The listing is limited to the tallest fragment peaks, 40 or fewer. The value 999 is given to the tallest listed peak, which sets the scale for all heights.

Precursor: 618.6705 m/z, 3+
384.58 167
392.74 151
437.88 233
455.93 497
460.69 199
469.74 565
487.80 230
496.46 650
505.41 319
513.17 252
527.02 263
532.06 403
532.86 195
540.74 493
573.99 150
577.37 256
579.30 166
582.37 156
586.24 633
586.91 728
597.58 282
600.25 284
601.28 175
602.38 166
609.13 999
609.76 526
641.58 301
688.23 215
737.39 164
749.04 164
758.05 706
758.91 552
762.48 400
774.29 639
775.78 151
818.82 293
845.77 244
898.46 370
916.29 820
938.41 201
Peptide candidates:
#1 M(ox)KNHLQGIAASDGIAIAK (0.90)
Mods: oxidation on M1
Chemical formula: C79H136N24O25S
Theoretical neutral mass: 1852.9829 Da
Precursor mass error: +3.6 ppm
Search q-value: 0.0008
From protein: Phosphoenolpyruvate-protein phosphotransferase (C8U37_10192, A0A2T5IR09)
Protein's organism: Trichococcus patagoniensis
Residues the ladder does not order: M1-H4, L5-Q6, G7-I8, S11-D12, G13-A15, A17-K18
Peaks accounted for: 384.58: b6(2+), 469.74: b8(2+), 505.41: b9(2+), 527.02: b4, 540.74: b10(2+), 641.58: b12(2+), 762.48: b15(2+), 774.29: y8, 818.82: b16(2+), 916.29: y10, 938.41: b8

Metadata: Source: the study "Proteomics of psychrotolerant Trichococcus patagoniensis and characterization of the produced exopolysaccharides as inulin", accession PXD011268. The sample material stems from Trichococcus patagoniensis. Recorded for this sample: strain: DSM 18806T; material: cells; treatment: growth at 30 °C; extract: French press lysate, in-gel tryptic digest; fraction: gel slice a. The peptides result from digestion with trypsin. How were the spectra acquired? On LTQ Orbitrap, using CID. Fragment tolerance: 0.5 m/z.